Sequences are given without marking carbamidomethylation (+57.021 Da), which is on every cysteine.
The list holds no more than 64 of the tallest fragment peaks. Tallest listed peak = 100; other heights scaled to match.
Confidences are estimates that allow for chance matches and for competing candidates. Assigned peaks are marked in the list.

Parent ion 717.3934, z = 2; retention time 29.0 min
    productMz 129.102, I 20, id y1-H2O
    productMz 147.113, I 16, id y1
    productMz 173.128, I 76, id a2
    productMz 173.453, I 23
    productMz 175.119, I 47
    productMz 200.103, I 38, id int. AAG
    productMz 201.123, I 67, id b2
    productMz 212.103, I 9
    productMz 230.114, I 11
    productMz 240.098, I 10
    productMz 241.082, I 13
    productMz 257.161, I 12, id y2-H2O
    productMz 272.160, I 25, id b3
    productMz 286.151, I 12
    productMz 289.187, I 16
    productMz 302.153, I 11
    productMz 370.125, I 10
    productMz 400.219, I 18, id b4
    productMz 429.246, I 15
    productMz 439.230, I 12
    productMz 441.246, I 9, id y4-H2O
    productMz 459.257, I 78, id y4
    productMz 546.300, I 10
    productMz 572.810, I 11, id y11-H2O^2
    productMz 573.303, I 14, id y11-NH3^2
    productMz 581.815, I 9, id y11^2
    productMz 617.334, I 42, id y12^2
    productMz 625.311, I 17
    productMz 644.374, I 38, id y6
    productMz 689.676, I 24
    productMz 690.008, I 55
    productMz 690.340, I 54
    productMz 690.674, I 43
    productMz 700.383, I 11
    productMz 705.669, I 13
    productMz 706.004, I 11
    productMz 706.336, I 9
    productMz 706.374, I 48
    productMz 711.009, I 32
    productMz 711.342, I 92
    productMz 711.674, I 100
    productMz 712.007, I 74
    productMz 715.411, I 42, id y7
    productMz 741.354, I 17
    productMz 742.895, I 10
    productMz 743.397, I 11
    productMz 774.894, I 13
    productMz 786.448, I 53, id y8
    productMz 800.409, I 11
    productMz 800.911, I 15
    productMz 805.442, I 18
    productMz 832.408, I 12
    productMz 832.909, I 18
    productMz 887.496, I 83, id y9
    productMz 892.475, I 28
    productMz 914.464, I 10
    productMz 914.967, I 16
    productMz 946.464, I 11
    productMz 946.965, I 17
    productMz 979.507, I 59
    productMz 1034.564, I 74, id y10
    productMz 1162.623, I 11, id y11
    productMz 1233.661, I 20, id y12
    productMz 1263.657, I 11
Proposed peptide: SIAQFTAAGKPSQK (very strong)
Mods: none | Error: +3.4 ppm | Cleavages seen: 9 of 13 | Protein: Pyruvate-ferredoxin/flavodoxin oxidoreductase (por, A0AA86AQI5) | Observed mass: 1432.772 Da | Termini: one end was not made by the enzyme | Order taken from the database: S1-I2, G9-K10, P11-Q13

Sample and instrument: The study covers Sulfurospirillum multivorans and Sulfurospirillum cavolei NBRC 109482. The peptides result from digestion with trypsin. Instrument = Orbitrap Fusion; fragmentation = HCD.